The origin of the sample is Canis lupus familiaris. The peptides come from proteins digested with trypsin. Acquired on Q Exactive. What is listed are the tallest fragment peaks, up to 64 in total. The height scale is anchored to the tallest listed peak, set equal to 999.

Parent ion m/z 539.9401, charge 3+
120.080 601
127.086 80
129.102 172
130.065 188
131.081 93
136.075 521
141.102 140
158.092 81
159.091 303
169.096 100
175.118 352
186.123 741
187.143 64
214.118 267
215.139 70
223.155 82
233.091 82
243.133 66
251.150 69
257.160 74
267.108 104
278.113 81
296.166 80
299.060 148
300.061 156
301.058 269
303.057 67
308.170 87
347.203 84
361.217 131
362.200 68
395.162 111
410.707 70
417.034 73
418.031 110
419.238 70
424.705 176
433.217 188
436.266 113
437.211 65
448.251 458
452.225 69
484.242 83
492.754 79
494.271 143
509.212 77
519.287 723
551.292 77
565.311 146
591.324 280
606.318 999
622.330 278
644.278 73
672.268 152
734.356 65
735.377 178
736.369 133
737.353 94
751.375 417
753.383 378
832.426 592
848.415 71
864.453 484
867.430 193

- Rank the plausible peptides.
  KGIHEWNFSASSVR
Posterior probability: 99%

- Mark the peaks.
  {"immonium F": 120.080, "b3-H2O^2+": 141.102, "y1-NH3": 158.092, "immonium W": 159.091, "b2-NH3": 169.096, "y1": 175.118, "b2": 186.123, "int(IH-CO)": 223.155, "int(IH)": 251.150, "y2-NH3": 257.160, "int(HE)": 267.108, "int(GIH)": 308.170, "y3": 361.217, "b4-NH3": 419.238, "b7-NH3^2+": 424.705, "b7^2+": 433.217, "b4": 436.266, "int(GIHE)": 437.211, "y4": 448.251, "y5": 519.287, "b5": 565.311, "y6": 606.318, "b6-NH3": 734.356, "y7-H2O": 735.377, "y7-NH3": 736.369, "b6": 751.375, "y7": 753.383, "y8": 867.430}

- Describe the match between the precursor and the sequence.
  The deviation from the calculated m/z of 539.9426 is -4.6 ppm.

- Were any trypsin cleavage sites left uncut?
  Total missed: 1 (after K1).

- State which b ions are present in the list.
  b2, b4, b5, b6 and b7.

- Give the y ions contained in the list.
  y1, y3, y4, y5, y6, y7 and y8.